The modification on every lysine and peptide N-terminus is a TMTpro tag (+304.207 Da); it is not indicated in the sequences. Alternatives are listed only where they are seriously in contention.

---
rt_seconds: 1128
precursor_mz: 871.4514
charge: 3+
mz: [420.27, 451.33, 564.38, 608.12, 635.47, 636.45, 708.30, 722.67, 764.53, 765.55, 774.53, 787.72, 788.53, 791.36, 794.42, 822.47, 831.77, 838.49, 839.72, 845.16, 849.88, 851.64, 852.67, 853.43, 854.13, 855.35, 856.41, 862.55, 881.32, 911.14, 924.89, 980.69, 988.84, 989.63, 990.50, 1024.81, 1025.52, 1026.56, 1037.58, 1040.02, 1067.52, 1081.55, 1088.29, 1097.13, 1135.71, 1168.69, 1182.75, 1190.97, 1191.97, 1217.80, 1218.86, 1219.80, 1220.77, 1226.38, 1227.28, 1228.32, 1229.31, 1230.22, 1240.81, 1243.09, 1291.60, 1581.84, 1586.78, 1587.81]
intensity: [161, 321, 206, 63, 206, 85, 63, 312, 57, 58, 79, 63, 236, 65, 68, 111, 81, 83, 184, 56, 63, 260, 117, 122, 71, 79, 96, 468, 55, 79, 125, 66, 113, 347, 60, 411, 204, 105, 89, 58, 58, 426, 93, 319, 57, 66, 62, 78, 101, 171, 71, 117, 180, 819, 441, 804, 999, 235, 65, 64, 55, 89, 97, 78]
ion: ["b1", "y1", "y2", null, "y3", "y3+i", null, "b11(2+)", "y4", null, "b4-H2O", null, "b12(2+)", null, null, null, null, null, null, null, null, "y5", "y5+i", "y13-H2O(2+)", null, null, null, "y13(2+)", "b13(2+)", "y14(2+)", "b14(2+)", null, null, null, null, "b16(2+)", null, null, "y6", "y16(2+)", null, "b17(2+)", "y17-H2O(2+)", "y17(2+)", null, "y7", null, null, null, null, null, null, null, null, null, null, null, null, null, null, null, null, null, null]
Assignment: DN(+0.98)TRPGANSPEMWSEAIK
Reliability: low, 55%
Alternatives: DNTRPGAN(+0.98)SPEMWSEAIK (very low, 35%)
The fragments leave the site open.
Species: Homo sapiens

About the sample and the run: The sample was sourced from Homo sapiens. Recorded for this sample: strain: HEK293T; material: cultured cells; extract: AHA-labelled newly synthesized proteins, streptavidin enrichment. Cleaved with trypsin. Fragment spectra were generated by CID and measured on Orbitrap Fusion Lumos. Fragment masses are of low resolution, good to about 0.5 m/z.